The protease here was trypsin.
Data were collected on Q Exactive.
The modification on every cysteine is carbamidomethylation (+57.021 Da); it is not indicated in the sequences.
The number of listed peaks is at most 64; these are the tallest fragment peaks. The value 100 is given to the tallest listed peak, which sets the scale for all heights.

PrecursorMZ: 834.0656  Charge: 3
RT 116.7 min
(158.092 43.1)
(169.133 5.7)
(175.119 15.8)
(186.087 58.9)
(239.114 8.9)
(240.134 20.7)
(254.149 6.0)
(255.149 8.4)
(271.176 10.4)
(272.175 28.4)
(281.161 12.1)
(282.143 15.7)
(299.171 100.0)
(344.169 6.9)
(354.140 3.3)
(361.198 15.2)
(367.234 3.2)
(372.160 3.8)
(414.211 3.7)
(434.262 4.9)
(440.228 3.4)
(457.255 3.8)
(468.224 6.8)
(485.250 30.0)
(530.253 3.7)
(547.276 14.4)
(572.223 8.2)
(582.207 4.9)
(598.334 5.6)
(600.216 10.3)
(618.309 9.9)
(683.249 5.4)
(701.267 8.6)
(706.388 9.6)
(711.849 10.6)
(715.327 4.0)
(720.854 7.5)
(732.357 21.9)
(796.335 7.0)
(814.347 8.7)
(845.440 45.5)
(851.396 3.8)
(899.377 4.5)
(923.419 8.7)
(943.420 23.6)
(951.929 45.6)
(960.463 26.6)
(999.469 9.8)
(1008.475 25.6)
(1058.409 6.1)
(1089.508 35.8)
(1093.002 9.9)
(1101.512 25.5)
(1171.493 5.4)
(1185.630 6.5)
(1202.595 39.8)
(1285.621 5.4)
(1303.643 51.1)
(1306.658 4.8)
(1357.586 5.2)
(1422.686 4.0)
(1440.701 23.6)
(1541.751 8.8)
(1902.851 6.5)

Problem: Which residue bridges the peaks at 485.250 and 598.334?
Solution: For a gap of 113.084, the match is leucine or isoleucine (L/I), with residue mass 113.084.

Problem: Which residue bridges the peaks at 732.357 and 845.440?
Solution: Gap 113.083: leucine or isoleucine (L/I), residue mass 113.084.

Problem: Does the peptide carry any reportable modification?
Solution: Modifications to report: none.

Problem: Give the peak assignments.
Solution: 175.119 y1 +R, 361.198 y2 +W, 547.276 y3 +W, 618.309 y4 +A, 732.357 y5 +N, 845.440 y6 +I, 960.463 y7 +D, 1089.508 y8 +E, 1202.595 y9 +L, 1303.643 y10 +T, 1440.701 y11 +H, 720.854 y11 2+, 1541.751 y12 +T, 851.396 y13 2+ +C, 923.419 y15 2+ +GS, 1902.851 y16 +G, 951.929 y16 2+, 1008.475 y17 2+ +I, 1101.512 y18 2+ +W, 186.087 b2 +NA, 299.171 b3 +I, 485.250 b4 +W, 598.334 b5 +I, 344.169 y2-NH3, 530.253 y3-NH3, 715.327 y5-NH3, 1285.621 y10-H2O, 1422.686 y11-H2O, 711.849 y11-H2O 2+, 943.420 y16-NH3 2+, 999.469 y17-H2O 2+, 1093.002 y18-NH3 2+, 281.161 b3-H2O, 282.143 b3-NH3, 468.224 b4-NH3, 158.092 a2, 271.176 a3, 457.255 a4, 239.114 internal-TH, 414.211 internal-WIGG

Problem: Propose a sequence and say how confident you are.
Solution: NAIWIGGSCTHTLEDINAWWR (almost certain)